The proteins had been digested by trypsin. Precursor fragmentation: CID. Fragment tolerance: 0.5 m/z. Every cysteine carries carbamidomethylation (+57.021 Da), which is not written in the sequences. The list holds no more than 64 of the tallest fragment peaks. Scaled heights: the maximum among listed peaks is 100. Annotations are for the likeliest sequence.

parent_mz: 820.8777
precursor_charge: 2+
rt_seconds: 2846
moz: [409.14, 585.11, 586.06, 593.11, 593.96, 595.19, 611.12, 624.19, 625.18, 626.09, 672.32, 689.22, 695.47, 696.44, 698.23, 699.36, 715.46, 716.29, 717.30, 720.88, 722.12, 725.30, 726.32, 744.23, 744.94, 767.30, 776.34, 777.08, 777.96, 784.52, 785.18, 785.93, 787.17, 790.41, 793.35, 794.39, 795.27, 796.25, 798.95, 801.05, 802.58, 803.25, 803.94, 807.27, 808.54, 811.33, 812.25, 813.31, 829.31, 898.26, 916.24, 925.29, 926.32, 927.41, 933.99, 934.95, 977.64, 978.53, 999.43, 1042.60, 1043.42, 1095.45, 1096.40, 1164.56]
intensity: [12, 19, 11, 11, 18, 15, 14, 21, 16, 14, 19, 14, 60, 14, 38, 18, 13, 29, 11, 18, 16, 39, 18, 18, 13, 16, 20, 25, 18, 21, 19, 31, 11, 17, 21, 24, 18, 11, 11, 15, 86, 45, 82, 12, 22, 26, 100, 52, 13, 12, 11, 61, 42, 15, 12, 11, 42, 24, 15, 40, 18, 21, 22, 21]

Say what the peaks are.
409.14 is y3, 624.19 is y5, 725.30 is y6, 812.25 is y7, 925.29 is y8, 1095.45 is y10, 720.88 is y13++, 716.29 is b7, 829.31 is b8, 585.11 is b6-H2O, 698.23 is b7-H2O, 811.33 is b8-H2O, 898.26 is b9-H2O, 999.43 is b10-H2O, 699.36 is b7-H2O iso1, 717.30 is b7 iso1, 726.32 is y6 iso1, 813.31 is y7 iso1, 926.32 is y8 iso1

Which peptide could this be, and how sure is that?
EASEEGLISTSQMMK (prob. 0.99)

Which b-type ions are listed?
b7 and b8.